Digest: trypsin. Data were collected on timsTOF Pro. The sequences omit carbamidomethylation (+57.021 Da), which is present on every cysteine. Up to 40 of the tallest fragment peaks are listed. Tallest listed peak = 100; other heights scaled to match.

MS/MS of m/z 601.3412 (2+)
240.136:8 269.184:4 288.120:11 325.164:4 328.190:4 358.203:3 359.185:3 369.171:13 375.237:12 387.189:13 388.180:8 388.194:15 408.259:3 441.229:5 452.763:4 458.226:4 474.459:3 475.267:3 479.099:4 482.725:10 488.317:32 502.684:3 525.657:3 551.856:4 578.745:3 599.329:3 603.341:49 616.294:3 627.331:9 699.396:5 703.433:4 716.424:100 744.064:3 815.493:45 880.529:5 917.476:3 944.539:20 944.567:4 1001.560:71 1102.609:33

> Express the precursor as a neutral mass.
1200.668 Da, the result of (m/z minus 1.00728) times 2.

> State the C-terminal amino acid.
The residue is arginine (R).

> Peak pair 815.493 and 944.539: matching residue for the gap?
The spacing comes out at 129.046. That corresponds to glutamate (E), residue mass 129.043.

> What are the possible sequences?
VTGEVLDILSR
Conf.: very strong, 99%

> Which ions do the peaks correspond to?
{"b3-H2O": 240.14, "TGE internal": 288.12, "y3-NH3": 358.20, "b4-H2O": 369.17, "y3": 375.24, "b4": 387.19, "y7²⁺": 408.26, "y4": 488.32, "b6": 599.33, "y5": 603.34, "y6-NH3": 699.40, "y6": 716.42, "y7": 815.49, "y8": 944.54, "y9": 1001.56, "y10": 1102.61}

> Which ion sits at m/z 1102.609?
m/z 1102.609 is y10: the last 10 residues (TGEVLDILSR), charge 1+.